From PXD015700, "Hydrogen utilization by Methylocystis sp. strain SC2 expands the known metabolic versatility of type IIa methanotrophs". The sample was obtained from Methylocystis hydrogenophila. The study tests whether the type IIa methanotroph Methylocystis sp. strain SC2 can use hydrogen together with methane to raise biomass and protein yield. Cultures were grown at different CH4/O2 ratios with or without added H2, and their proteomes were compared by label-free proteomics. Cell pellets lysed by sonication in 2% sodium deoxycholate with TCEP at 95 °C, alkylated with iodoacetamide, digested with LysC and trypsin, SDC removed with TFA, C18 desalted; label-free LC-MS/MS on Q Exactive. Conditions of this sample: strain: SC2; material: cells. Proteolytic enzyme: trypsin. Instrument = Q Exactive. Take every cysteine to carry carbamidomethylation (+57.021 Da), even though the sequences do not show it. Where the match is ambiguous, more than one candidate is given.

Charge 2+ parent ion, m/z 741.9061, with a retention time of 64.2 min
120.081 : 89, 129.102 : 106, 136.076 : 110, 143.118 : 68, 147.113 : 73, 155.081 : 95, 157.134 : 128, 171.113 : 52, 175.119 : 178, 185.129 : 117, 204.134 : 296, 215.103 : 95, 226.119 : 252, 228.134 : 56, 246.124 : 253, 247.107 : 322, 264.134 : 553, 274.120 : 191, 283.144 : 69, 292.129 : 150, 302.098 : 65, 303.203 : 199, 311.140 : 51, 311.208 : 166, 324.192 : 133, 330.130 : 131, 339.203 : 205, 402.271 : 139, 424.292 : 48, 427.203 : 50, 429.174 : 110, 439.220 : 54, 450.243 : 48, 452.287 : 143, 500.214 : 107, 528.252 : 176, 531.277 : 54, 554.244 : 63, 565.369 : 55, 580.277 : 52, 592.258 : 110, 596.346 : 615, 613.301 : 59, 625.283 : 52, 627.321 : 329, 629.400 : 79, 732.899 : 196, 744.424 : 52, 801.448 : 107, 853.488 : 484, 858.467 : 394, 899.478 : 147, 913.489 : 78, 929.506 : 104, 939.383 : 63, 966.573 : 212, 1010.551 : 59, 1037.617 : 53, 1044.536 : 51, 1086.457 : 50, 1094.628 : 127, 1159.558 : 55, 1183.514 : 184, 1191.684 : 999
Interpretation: QYPGAILIVTHDR - 99%
Monoisotopic mass: 1481.7991 Da
Explained intensity: 57%
Cleavages seen: 9 of 12
Neutral mass: 1481.798 Da
Residues the ladder does not order: Q1-Y2, H11-D12
Peak identities:
  175.119 y1
  427.203 y3
  528.252 y4
  627.321 y5
  853.488 y7
  966.573 y8
  1037.617 y9
  1094.628 y10
  1191.684 y11
  596.346 y11++
  292.129 b2
  274.120 b2-H2O
  429.174 b4-NH3
  500.214 b5-NH3
  613.301 b6-NH3
  264.134 a2
  732.899 precursor-H2O++
  155.081 int(PG)
  157.134 int(AI-CO)
  185.129 int(AI)
  226.119 int(PGA)
  339.203 int(PGAI)
  452.287 int(PGAIL)
  565.369 int(PGAILI)
  136.076 imm. Y